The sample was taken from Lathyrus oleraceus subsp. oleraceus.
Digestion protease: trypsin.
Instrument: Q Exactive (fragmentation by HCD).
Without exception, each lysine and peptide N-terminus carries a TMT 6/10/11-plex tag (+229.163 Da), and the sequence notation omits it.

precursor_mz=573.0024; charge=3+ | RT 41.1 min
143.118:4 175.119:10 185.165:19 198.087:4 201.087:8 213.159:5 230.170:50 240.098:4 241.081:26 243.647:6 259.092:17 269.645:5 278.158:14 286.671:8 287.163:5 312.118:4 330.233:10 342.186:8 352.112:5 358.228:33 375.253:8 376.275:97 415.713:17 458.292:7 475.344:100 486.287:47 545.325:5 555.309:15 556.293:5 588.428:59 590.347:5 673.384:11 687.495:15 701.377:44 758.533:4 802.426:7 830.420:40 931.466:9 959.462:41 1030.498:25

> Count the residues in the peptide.
The peptide has 11 residues.

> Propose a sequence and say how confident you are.
  QQSQEEAVIVK (confident, 99%)

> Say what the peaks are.
m/z 376.275: y1 +K
m/z 475.344: y2 +V
m/z 588.428: y3 +I
m/z 687.495: y4 +V
m/z 758.533: y5 +A
m/z 358.228: b1 +Q
m/z 486.287: b2 +Q
m/z 701.377: b4 +SQ
m/z 830.420: b5 +E
m/z 959.462: b6 +E
m/z 1030.498: b7 +A
m/z 555.309: b3-18
m/z 556.293: b3-17
m/z 330.233: a1
m/z 458.292: a2
m/z 545.325: a3
m/z 673.384: a4
m/z 802.426: a5
m/z 931.466: a6
m/z 185.165: int. VI-28
m/z 201.087: int. EA
m/z 213.159: int. VI
m/z 241.081: int. EE-18
m/z 259.092: int. EE
m/z 230.170: cleaved tag

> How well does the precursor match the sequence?
From the calculated m/z, 573.0014, an error of +1.8 ppm follows.

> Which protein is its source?
Cupin type-1 domain-containing protein (KIW84_056028, A0A9D4X1R0, Pisum sativum), residues 216 to 226.

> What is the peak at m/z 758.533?
The peak at m/z 758.533 is assigned to y5, which represents the last 5 residues (AVIVK), charge 1+.